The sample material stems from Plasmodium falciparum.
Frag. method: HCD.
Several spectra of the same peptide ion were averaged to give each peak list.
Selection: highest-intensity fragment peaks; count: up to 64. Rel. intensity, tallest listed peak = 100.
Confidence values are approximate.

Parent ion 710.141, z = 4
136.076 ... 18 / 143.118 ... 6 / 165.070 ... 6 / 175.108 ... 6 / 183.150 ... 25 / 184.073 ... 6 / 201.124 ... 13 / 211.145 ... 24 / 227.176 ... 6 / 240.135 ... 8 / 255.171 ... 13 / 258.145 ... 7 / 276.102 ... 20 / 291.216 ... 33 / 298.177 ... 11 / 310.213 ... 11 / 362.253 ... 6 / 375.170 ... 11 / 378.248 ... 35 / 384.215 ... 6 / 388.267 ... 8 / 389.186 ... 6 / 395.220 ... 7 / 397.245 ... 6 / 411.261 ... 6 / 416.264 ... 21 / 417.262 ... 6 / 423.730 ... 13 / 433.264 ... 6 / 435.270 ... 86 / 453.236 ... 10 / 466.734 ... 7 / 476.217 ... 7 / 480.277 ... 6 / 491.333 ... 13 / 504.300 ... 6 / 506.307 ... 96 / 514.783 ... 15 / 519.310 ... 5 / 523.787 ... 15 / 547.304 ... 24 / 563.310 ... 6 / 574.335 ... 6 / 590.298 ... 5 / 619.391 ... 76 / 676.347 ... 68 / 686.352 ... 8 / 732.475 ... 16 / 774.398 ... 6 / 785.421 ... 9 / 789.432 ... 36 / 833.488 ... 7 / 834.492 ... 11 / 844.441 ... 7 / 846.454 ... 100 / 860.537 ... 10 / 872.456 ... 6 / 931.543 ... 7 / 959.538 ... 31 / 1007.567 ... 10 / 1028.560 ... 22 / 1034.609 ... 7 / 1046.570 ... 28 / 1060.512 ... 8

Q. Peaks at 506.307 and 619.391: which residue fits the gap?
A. A difference of 113.084 is observed; it matches leucine or isoleucine (L/I), residue mass 113.084.

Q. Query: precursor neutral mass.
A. It is 2836.535 Da, since (m/z − 1.00728) × 4 gives that value.

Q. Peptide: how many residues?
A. 25 residues.

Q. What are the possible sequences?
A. [iTRAQ4plex]-GTLMELGISPIVTSGMVM[Oxidation]QLLAGSK[iTRAQ4plex]
Estimated probability: 0.90
Could also be: [iTRAQ4plex]-GTLMELGISPIVTSGM[Oxidation]VMQLLAGSK[iTRAQ4plex], probability 0.10
Positional isomers that this scan does not fully resolve.

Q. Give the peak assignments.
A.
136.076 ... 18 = ? / 143.118 ... 6 = ? / 165.070 ... 6 = ? / 175.108 ... 6 = ? / 183.150 ... 25 = internal PI-CO / 184.073 ... 6 = ? / 201.124 ... 13 = internal IS / 211.145 ... 24 = internal PI / 227.176 ... 6 = internal LL / 240.135 ... 8 = internal GIS-H2O / 255.171 ... 13 = ? / 258.145 ... 7 = internal GIS / 276.102 ... 20 = internal M[Oxidation]Q / 291.216 ... 33 = y1 / 298.177 ... 11 = internal ISP / 310.213 ... 11 = internal PIV / 362.253 ... 6 = ? / 375.170 ... 11 = internal VM[Oxidation]Q / 378.248 ... 35 = y2 / 384.215 ... 6 = ? / 388.267 ... 8 = a3 / 389.186 ... 6 = internal M[Oxidation]QL / 395.220 ... 7 = ? / 397.245 ... 6 = internal SPIV / 411.261 ... 6 = internal ISPI / 416.264 ... 21 = b3 / 417.262 ... 6 = y3-H2O / 423.730 ... 13 = ? / 433.264 ... 6 = ? / 435.270 ... 86 = y3 / 453.236 ... 10 = ? / 466.734 ... 7 = ? / 476.217 ... 7 = ? / 480.277 ... 6 = ? / 491.333 ... 13 = ? / 504.300 ... 6 = ? / 506.307 ... 96 = y4 / 514.783 ... 15 = ? / 519.310 ... 5 = a4 / 523.787 ... 15 = ? / 547.304 ... 24 = b4 / 563.310 ... 6 = ? / 574.335 ... 6 = ? / 590.298 ... 5 = ? / 619.391 ... 76 = y5 / 676.347 ... 68 = b5 / 686.352 ... 8 = ? / 732.475 ... 16 = y6 / 774.398 ... 6 = ? / 785.421 ... 9 = ? / 789.432 ... 36 = b6 / 833.488 ... 7 = ? / 834.492 ... 11 = ? / 844.441 ... 7 = ? / 846.454 ... 100 = b7 / 860.537 ... 10 = y7 / 872.456 ... 6 = ? / 931.543 ... 7 = a8 / 959.538 ... 31 = b8 / 1007.567 ... 10 = y8 / 1028.560 ... 22 = b9-H2O / 1034.609 ... 7 = ? / 1046.570 ... 28 = b9 / 1060.512 ... 8 = ?

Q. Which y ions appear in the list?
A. y1, y2, y3, y4, y5, y6, y7 and y8.

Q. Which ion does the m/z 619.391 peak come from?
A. mz=619.391; ion=y5; description=the last 5 residues (LAGSK), charge 1+

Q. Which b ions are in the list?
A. b3, b4, b5, b6, b7, b8 and b9.